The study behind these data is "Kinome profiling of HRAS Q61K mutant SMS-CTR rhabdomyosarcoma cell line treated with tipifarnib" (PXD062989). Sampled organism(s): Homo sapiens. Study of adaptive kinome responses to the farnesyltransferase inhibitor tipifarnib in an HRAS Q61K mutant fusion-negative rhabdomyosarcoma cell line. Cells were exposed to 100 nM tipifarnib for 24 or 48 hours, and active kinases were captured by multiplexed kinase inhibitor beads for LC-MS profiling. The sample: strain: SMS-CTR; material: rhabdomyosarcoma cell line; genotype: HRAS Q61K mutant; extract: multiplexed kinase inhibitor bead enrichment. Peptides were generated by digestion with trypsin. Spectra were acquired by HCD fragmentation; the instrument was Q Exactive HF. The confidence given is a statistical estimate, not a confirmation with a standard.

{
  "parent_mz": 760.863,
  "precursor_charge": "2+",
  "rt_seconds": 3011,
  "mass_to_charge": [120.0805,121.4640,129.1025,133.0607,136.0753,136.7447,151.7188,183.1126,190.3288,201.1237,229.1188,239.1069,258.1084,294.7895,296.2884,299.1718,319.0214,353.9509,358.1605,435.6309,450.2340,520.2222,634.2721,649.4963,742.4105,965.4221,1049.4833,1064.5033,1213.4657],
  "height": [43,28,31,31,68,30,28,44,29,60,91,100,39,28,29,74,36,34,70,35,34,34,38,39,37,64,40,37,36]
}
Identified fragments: 520.22 y4, 634.27 y5 +N, 965.42 y8 +SLM, 1064.50 y9 +V, 229.12 b2 +VE, 358.16 b3 +E, 129.10 y1-18, 201.12 a2
Plausible peptides:
#1 VEEVVSLMNEDEK (confidence 99%)
Mods: none; Elemental formula: C63H105N15O26S; Calculated monoisotopic mass: 1519.7076 Da; Cleavages seen: 6 of 12; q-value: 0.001; Observed mass: 1519.711 Da